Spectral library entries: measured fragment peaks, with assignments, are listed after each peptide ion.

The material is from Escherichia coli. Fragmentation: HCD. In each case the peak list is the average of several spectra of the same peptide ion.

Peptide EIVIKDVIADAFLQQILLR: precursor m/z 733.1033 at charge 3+
175.119 45 y1
185.165 9
197.129 10
215.139 35 a2
233.165 11 int. FL-CO
243.133 24 b2
257.124 7 int. QQ
261.159 9 int. FL
288.203 33 y2
304.253 7
324.192 8 b3-H2O
342.202 16 b3
376.742 11
401.287 31 y3
416.261 7
514.371 30 y4
523.785 9
548.815 9 b10^2
584.333 7 b11^2
642.435 51 y5
713.383 13
753.467 19 y6-NH3
755.429 8
770.489 100 y6
779.465 14 b7-H2O
786.443 8
797.474 12 b7
798.467 8 b7 M+1
826.462 9
854.493 8
883.573 60 y7
910.556 7 b8
925.524 7
1030.644 26 y8
1046.565 24
1047.554 10
1096.619 11 b10
1167.663 20 b11
1216.695 8 y10
1314.720 8 b12
Conf.: 99%

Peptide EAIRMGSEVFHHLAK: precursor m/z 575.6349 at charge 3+
102.055 29 a1
110.072 92 imm H
120.081 79 imm F
129.102 100 y1-H2O
130.086 50 y1-NH3
136.076 72
147.113 76 y1
173.092 23 a2
175.119 21
181.134 26
209.128 42
215.139 31
218.151 37 y2
251.150 15 int. HL
303.179 20 y5^2
376.714 26 y6^2
426.249 19 y7^2
468.294 44 y4
535.280 14 int. FHHL
569.632 61 parent-H2O^3
605.352 39 y5
629.305 15 b11^2
683.838 27
688.833 17 b12-H2O^2
697.834 43 b12^2
725.347 18
727.358 17 b7-H2O
745.370 23 b7
752.420 46 y6
754.380 28 b13^2
780.890 16 b14-H2O^2
789.894 32 b14^2
798.413 18
798.915 21
848.394 21
856.398 33 b8-H2O
874.406 72 b8
973.474 27 b9
1120.545 21 b10
1257.601 21 b11
Conf.: 99%

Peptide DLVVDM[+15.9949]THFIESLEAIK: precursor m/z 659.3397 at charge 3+
136.075 6
141.102 7
147.113 13 y1
169.097 7
171.149 8
183.113 7
183.149 7
201.124 100 a2
211.144 4
215.139 7
217.134 5
227.103 17
229.118 54 b2
229.154 24
230.116 8
230.248 16
244.130 10
245.111 10
260.197 8 y2
316.165 6
326.208 5
328.187 8 b3
331.235 6 y3
344.182 61
360.192 5
477.732 4
491.251 12
588.292 4
593.826 5 y10^2
717.868 5 y12^2
743.382 8 y13-CH4SO^2
775.381 14 y13^2
789.434 7 y7
792.917 12 y14-CH4SO^2
824.918 23 y14^2
842.453 11 y15-CH4SO^2
874.451 15 y15^2
902.520 9 y8
1049.588 13 y9
1186.653 6 y10
Conf.: 99%

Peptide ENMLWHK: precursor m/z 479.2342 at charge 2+
120.081 27
129.066 15
129.102 44 y1-H2O
130.087 42 y1-NH3
136.076 100
141.103 19
143.118 29
147.113 47 y1
156.077 29
159.092 24 imm W
169.097 15
171.113 21
175.120 21
181.061 23
199.071 20
199.107 20
207.113 14
226.082 39 b2-H2O
235.144 45
244.093 35 b2
264.098 20
266.161 47 y2-H2O
281.125 30
284.172 69 y2
307.119 16
319.173 16
324.145 77
340.095 17
357.120 26 b3-H2O
437.230 20 int. LWH
448.218 14
453.225 14 y3-NH3
470.252 48 y3
583.335 32 y4
685.395 15
696.332 56
701.423 21
714.374 23 y5
730.411 23
859.443 20
Conf.: 99%